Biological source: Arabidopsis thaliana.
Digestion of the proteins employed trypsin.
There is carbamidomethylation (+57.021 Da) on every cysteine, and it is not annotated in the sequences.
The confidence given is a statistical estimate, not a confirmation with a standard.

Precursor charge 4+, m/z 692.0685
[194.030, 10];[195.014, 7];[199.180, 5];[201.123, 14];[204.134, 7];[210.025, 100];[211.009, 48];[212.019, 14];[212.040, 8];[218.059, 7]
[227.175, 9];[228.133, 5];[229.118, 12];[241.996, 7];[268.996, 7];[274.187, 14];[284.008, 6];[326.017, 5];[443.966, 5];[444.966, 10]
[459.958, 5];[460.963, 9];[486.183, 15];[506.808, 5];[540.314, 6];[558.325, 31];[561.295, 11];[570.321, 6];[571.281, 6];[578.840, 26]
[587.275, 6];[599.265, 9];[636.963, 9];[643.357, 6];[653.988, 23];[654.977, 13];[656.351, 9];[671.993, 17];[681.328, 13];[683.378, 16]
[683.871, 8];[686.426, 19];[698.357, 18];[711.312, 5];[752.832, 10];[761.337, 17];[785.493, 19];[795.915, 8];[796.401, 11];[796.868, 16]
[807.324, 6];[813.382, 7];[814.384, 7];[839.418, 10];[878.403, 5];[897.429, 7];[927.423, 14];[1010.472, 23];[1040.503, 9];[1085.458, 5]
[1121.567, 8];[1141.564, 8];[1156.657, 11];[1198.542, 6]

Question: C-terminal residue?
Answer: Arginine [R].

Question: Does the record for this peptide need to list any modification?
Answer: No modification to report.

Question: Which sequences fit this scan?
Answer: IWRNPGDGNYACGYTLNDHSAEVR, 99%

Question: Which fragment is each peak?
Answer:
274.187: y2
561.295: y5
570.321: b4
571.281: y10++
587.275: b10++
681.328: y12++
698.357: y6
752.832: y13-NH3++
761.337: y13++
796.868: y14++
813.382: y7
814.384: y7 13C
839.418: b7
878.403: y15++
927.423: y8
1010.472: b9
1040.503: y9
1141.564: y10

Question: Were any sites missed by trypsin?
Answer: The peptide has 1, after R3.